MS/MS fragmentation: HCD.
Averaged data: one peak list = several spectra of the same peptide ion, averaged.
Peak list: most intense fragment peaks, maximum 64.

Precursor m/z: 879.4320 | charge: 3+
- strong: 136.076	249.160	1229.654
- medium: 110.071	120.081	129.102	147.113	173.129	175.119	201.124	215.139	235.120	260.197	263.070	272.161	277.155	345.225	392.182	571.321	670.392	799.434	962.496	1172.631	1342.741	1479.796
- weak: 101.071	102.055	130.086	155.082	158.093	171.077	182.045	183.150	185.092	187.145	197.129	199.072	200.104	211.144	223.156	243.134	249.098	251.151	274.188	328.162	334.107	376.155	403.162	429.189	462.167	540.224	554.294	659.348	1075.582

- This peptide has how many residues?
  22 residues in total.

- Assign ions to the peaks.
  136.076 is imm. Y, 1229.654 is y(11)+, 249.160 is a(2)+, 571.321 is y(5)+, 110.071 is imm. H, 175.119 is y(1)+, 1172.631 is y(10)+, 1342.741 is y(12)+, 392.182 is b(3)+, 670.392 is y(6)+, 962.496 is y(8)+, 263.070 is internal-DM(+15.99), 345.225 is y(3)+, 799.434 is y(7)+, 1479.796 is y(13)+, 277.155 is b(2)+, 554.294 is y(5)-NH3+, 101.071 is imm. Q, 197.129 is internal-VP, 334.107 is internal-DM(+15.99)A, 429.189 is internal-YQH, 183.150 is internal-PL-CO, 251.151 is internal-HL, 102.055 is imm. E, 223.156 is internal-HL-CO, 211.144 is internal-PL, 1075.582 is y(9)+, 155.082 is internal-GP, 376.155 is internal-LDM(+15.99), 200.104 is internal-AQ, 328.162 is internal-AQQ, 158.093 is y(1)-NH3+, 462.167 is internal-DM(+15.99)AQ

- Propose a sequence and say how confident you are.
  - YLDM(+15.99)AQQYQHLGPLYEVPEGLR - very strong, 99%